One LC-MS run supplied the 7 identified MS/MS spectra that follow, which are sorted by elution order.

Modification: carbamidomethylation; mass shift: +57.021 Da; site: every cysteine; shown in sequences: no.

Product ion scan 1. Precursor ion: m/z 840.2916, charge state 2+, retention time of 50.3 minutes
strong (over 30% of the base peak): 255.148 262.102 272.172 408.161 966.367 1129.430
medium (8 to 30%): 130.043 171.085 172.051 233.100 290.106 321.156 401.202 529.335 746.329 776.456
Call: CTECYGYDDDEPR (prob. 90%)
Monoisotopic mass: 1678.5876 Da; Precursor mass error: -11.2 ppm; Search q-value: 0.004
Fragment ions: {"y2-NH3": 255.148, "y2": 272.172, "y8": 966.367, "y9": 1129.430}

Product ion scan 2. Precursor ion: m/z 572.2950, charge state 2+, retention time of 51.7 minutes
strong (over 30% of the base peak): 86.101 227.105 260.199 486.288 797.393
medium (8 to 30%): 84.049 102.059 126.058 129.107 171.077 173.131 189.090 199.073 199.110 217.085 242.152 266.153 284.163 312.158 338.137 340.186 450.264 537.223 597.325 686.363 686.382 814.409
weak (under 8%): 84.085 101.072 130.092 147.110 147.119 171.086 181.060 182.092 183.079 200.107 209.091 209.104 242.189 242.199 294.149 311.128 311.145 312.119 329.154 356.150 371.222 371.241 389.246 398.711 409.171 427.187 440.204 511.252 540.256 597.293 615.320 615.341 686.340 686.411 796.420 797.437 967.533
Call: ESIQAEPELK (prob. 99%)
Monoisotopic mass: 1142.5819 Da; Precursor mass error: -5.7 ppm; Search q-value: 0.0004
Fragment ions: {"imm Q": 101.072, "y1": 147.110, "a2": 189.090, "b2-H2O": 199.073, "b2": 217.085, "y2-H2O": 242.189, "y2": 260.199, "b3-H2O": 312.158, "internal-EPE-H2O": 338.137, "internal-EPE": 356.150, "y3-H2O": 371.222, "y3": 389.246, "y7-H2O(2+)": 398.711, "internal-AEPE": 427.187, "y4": 486.288, "b5-H2O": 511.252, "y5-H2O": 597.325, "y5": 615.341, "y6": 686.363, "y7-H2O": 796.420, "y7-NH3": 797.393}

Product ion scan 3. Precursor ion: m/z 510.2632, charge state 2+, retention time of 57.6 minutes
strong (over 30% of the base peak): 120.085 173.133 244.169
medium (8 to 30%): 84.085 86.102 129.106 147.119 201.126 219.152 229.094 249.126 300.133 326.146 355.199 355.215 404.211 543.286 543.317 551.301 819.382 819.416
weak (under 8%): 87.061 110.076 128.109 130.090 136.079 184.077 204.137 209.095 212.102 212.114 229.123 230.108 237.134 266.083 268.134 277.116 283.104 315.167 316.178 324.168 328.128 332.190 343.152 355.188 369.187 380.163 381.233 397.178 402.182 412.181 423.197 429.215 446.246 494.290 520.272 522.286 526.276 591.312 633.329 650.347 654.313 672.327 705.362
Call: SINNAFEPK (prob. 90%)
Monoisotopic mass: 1018.5084 Da; Precursor mass error: +3.4 ppm; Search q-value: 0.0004
Fragment ions: {"imm F": 120.085, "y1-NH3": 130.090, "a2": 173.133, "b2": 201.126, "y2": 244.169, "b3": 315.167, "y3-H2O": 355.199, "b4-NH3": 412.181, "b4": 429.215, "y4": 520.272, "y5": 591.312, "y6": 705.362, "y7": 819.416}

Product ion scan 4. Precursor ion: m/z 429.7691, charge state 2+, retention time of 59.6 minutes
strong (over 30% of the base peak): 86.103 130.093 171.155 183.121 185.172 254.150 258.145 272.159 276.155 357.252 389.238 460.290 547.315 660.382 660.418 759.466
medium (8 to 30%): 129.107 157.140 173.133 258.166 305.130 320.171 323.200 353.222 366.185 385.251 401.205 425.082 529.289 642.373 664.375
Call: VVISAIEK (prob. 99%)
Monoisotopic mass: 857.5222 Da; Precursor mass error: +1.7 ppm; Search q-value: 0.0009
Fragment ions: {"internal-ISA-H2O": 254.150, "y2-H2O": 258.145, "internal-ISA": 272.159, "y2": 276.155, "y3": 389.238, "internal-SAIE": 401.205, "y5-H2O": 529.289, "y5": 547.315, "y6-H2O": 642.373, "y6": 660.382, "y7": 759.466}

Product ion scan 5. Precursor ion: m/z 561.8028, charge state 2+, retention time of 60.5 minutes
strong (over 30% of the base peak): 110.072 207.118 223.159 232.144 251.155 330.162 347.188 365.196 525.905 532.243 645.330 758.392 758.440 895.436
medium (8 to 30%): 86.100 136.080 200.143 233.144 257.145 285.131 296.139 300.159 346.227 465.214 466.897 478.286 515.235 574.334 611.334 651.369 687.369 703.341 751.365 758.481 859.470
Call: NLHILQGDGR (prob. 90%)
Monoisotopic mass: 1121.5942 Da; Precursor mass error: -2.8 ppm; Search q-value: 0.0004
Fragment ions: {"imm L/I": 86.100, "imm H": 110.072, "a2": 200.143, "y2": 232.144, "b3-H2O": 347.188, "b3": 365.196, "b4": 478.286, "y5": 532.243, "b5-NH3": 574.334, "y6": 645.330, "b7-H2O": 758.440}

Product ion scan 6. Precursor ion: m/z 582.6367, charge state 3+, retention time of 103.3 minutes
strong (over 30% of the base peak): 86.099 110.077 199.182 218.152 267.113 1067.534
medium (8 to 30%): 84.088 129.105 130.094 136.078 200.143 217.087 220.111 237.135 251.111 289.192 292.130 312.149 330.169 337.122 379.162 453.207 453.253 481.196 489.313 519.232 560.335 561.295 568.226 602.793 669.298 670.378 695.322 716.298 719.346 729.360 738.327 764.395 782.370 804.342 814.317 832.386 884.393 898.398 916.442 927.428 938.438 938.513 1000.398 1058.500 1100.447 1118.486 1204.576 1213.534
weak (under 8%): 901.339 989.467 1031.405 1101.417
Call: ILTDVHESYQASIAAK (prob. 90%)
Monoisotopic mass: 1744.8996 Da; Precursor mass error: -6.5 ppm; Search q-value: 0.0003
Fragment ions: {"imm L/I": 86.099, "imm Y": 136.078, "a2": 199.182, "y2": 218.152, "y3": 289.192, "internal-TDVH": 453.207, "internal-DVHE": 481.196, "y5": 489.313, "y6": 560.335, "y11(2+)": 602.793, "y7-H2O": 670.378, "b13(2+)": 729.360, "b9": 1058.500, "y10": 1067.534, "y11": 1204.576}

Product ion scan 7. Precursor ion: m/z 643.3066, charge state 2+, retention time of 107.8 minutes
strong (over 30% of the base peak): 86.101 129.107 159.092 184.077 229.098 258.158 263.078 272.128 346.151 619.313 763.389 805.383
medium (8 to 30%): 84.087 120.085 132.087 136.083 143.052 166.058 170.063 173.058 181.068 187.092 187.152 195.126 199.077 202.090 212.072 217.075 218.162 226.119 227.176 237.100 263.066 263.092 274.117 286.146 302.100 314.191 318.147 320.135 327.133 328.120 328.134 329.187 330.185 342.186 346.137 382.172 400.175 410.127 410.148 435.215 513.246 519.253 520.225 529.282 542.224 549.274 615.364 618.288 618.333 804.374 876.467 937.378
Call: M(+15.99)DFITINSSNK (prob. 90%)
Monoisotopic mass: 1284.6020 Da; Precursor mass error: -2.6 ppm; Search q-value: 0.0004
Fragment ions: {"b2": 263.066, "b3-CH4SO": 346.137, "y4": 435.215, "y7": 763.389, "y8": 876.467}

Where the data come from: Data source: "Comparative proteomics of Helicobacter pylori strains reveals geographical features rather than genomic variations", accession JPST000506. Experimental condition: organism: Helicobacter pylori. Digestion: trypsin.